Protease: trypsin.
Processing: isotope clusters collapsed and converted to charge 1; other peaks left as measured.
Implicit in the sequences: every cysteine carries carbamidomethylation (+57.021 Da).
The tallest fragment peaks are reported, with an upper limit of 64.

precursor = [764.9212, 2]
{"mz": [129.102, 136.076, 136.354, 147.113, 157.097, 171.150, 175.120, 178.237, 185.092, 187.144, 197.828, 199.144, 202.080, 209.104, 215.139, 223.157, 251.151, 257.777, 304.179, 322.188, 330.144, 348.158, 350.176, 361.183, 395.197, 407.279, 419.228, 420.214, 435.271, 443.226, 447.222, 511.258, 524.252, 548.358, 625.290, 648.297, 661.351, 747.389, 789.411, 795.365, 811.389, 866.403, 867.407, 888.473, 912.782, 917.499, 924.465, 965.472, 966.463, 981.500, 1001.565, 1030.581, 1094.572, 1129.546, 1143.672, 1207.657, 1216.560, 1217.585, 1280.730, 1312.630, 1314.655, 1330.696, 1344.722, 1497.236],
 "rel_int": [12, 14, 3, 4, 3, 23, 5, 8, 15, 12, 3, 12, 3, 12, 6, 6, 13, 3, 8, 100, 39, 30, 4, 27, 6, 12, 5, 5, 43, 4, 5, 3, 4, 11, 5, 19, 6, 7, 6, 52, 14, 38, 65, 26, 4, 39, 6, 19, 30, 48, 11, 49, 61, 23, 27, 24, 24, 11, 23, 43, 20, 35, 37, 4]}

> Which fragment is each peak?
322.19: b3, 1094.57: y10, 1030.58: y10-CH4SO, 981.50: y9, 435.27: b4, 917.50: y9-CH4SO, 1344.72: y12, 1143.67: y11-CH4SO, 1207.66: y11, 1280.73: y12-CH4SO, 811.39: y7, 407.28: a4, 129.10: y1-H2O, 548.36: b5, 304.18: b3-H2O, 747.39: y7-CH4SO, 395.20: y3, 924.47: y8, 625.29: y5, 147.11: y1

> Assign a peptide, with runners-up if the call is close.
* IAHLLGLSVTEM[Oxidation]TK (99%)

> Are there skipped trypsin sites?
None present.